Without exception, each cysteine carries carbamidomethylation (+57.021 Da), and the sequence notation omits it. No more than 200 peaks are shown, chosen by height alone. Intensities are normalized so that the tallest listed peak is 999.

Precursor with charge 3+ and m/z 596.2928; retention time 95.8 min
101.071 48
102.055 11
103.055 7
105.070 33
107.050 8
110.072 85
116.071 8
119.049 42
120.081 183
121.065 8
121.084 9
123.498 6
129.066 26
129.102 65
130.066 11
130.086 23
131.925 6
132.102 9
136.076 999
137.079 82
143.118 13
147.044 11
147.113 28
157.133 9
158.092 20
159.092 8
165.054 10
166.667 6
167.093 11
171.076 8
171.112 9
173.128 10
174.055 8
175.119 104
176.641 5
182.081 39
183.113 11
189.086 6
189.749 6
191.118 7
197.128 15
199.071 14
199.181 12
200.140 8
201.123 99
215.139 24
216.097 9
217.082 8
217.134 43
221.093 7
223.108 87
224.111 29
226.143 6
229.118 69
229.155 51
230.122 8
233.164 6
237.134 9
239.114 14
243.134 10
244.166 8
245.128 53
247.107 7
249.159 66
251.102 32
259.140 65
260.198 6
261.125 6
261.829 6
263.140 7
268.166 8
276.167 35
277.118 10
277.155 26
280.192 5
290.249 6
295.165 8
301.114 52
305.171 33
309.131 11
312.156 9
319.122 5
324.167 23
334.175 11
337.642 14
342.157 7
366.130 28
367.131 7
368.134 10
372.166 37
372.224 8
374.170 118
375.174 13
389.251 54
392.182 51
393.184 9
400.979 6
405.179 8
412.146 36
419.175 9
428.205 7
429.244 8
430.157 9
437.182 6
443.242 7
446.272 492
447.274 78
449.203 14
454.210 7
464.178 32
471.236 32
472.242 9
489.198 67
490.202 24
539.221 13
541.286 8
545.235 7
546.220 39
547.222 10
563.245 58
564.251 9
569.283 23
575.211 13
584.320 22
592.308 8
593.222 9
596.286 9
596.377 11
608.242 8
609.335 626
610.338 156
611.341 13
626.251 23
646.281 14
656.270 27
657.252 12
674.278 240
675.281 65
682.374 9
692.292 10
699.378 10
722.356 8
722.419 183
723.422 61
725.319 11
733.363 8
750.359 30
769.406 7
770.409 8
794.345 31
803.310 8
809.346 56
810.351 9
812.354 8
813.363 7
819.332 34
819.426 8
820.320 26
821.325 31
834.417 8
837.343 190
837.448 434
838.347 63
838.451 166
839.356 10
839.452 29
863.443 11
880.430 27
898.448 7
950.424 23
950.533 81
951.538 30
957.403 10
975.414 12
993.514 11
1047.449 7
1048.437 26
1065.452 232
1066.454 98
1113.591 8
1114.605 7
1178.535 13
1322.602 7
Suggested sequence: PFEN[+0.9840]GQYLDIYGITR - confident
Precursor error: -0.4 ppm; Source protein: Neuronal growth regulator 1 (NEGR1, Q7Z3B1); Protein positions: 181-195; Order not fixed by the main ion series: P1-F2
Peak annotations:
m/z 175.119: y_1
m/z 276.167: y_2
m/z 389.251: y_3
m/z 446.272: y_4
m/z 609.335: y_5
m/z 305.171: y_5^2
m/z 722.419: y_6
m/z 837.448: y_7
m/z 950.533: y_8
m/z 1113.591: y_9
m/z 245.128: b_2
m/z 374.170: b_3
m/z 489.198: b_4
m/z 546.220: b_5
m/z 674.278: b_6
m/z 837.343: b_7
m/z 950.424: b_8
m/z 1065.452: b_9
m/z 1178.535: b_10
m/z 158.092: y_1-NH3
m/z 259.140: y_2-NH3
m/z 372.224: y_3-NH3
m/z 429.244: y_4-NH3
m/z 592.308: y_5-NH3
m/z 656.270: b_6-H2O
m/z 657.252: b_6-NH3
m/z 819.332: b_7-H2O
m/z 820.320: b_7-NH3
m/z 1047.449: b_9-H2O
m/z 217.134: a_2
m/z 646.281: a_6
m/z 809.346: a_7
m/z 143.118: int(GI-CO)
m/z 171.112: int(GI)
m/z 197.128: int(IT-H2O)
m/z 201.123: int(LD-CO)
m/z 215.139: int(IT)
m/z 221.093: int(YG)
m/z 229.118: int(LD)
m/z 249.159: int(YL-CO)
m/z 277.118: int(FE)
m/z 277.155: int(YL)
m/z 301.114: int(N[+0.9840]GQ)
m/z 334.175: int(IYG)
m/z 392.182: int(YLD)
m/z 430.157: int(EN[+0.9840]GQ)
m/z 449.203: int(DIYG)
m/z 464.178: int(N[+0.9840]GQY)
m/z 101.071: imm Q
m/z 102.055: imm E
m/z 120.081: imm F
m/z 136.076: imm Y
m/z 121.084: imm F M+1
m/z 137.079: imm Y M+1
m/z 230.122: int(LD) M+1
m/z 375.174: b_3 M+1
m/z 393.184: int(YLD) M+1
m/z 447.274: y_4 M+1
m/z 490.202: b_4 M+1
m/z 547.222: b_5 M+1
m/z 610.338: y_5 M+1
m/z 611.341: y_5 M+2
m/z 675.281: b_6 M+1
m/z 723.422: y_6 M+1
m/z 810.351: a_7 M+1
m/z 838.347: b_7 M+1
m/z 838.451: y_7 M+1
m/z 839.356: b_7 M+2
m/z 839.452: y_7 M+2
m/z 951.538: y_8 M+1
m/z 1066.454: b_9 M+1

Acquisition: Derived from Homo sapiens. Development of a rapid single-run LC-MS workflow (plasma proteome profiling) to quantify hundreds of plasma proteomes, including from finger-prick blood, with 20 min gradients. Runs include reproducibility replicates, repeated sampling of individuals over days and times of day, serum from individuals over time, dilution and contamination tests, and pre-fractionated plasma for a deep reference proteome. Recorded for this sample: extract: depleted plasma, basic reversed-phase peptide fraction; fraction: 4. Proteolytic enzyme: trypsin. Fragmented by HCD.